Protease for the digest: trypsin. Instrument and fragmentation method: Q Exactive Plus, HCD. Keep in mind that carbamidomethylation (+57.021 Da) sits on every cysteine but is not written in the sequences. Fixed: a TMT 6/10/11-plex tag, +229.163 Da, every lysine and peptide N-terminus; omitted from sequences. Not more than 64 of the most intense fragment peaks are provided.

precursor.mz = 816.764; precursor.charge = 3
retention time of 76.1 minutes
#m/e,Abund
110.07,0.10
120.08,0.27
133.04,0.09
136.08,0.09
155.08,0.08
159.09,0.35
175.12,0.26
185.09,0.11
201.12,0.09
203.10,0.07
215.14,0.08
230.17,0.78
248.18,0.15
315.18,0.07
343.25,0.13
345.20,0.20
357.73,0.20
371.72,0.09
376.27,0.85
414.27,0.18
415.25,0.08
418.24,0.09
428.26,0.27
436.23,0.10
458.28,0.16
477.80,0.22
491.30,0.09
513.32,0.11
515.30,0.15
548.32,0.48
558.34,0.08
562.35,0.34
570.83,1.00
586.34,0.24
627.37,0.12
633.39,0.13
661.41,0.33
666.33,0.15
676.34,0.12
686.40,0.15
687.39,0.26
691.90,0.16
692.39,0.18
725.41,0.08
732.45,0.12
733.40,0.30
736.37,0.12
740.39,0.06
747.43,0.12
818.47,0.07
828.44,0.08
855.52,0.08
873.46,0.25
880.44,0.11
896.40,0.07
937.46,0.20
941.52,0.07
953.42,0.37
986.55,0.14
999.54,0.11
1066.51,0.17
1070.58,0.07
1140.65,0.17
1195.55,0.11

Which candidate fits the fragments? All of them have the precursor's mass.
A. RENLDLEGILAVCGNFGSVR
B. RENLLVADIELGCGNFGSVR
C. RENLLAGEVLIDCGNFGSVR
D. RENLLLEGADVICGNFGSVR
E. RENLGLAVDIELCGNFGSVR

RENLLVADIELGCGNFGSVR, choice B.

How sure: firm, 99%
Marked peaks:
* 570.83 = b8 2+
* 230.17 = intact tag
* 953.42 = y9
* 428.26 = b5 2+
* 120.08 = imm(F)
* 175.12 = y1
* 477.80 = b6 2+
* 692.39 = b10 2+ M+1
* 1140.65 = b8
* 1066.51 = y10
* 691.90 = b10 2+
* 736.37 = y7
* 627.37 = b9 2+
* 513.32 = b7 2+
* 1195.55 = y11
* 418.24 = y4
* 133.04 = imm(C(cam))
* 371.72 = b4 2+
* 855.52 = b5
* 725.41 = b4-NH3
* 896.40 = y8
* 315.18 = b3 2+